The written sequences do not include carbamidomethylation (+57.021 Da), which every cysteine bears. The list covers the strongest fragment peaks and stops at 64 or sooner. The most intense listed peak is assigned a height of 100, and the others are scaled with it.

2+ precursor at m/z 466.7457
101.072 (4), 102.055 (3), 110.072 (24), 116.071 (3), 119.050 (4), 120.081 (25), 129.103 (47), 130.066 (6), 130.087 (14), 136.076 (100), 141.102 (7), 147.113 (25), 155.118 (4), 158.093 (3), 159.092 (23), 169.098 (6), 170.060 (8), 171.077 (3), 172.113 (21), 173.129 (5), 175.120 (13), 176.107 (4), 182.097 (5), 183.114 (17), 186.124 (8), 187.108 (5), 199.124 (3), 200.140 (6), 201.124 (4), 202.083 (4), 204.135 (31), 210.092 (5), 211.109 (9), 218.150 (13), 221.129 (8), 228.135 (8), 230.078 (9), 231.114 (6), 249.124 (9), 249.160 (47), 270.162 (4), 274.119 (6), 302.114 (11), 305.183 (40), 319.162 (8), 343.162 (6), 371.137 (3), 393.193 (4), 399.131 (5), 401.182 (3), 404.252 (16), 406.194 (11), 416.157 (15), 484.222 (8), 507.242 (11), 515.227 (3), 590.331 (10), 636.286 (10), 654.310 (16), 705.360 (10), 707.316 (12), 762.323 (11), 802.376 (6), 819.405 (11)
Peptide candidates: {"LNDWVSAK": 0.99}
Formula: C42H65N11O13; Monoisotopic mass: 931.4763 Da; Backbone bonds with an ion: 7 of 7; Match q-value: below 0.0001; From protein: Aconitate hydratase, mitochondrial (NCU04280, Q1K789); Residues: 252-259; Taxon: Neurospora crassa; Residues the ladder does not order: none
Annotation:
y1-18 129.103
y1-17 130.087
y1 147.113
imm(W) 159.092
a2 200.140
y2-17 201.124
b2-17 211.109
y2 218.150
b2 228.135
y3 305.183
b3 343.162
int DWV 401.182
y4 404.252
int NDW 416.157
int NDWV 515.227
y5 590.331
y6 705.360
y7-17 802.376
y7 819.405

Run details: Origin (species): Neurospora crassa. Experimental condition: strain: FGSC 2489; genotype: wild type; medium: Vogel's salts, pre-grown on 2% sucrose; treatment: cellobiose; dose: 0.5%; time: 2 minute. The peptides result from digestion with trypsin. These spectra were measured on Q Exactive.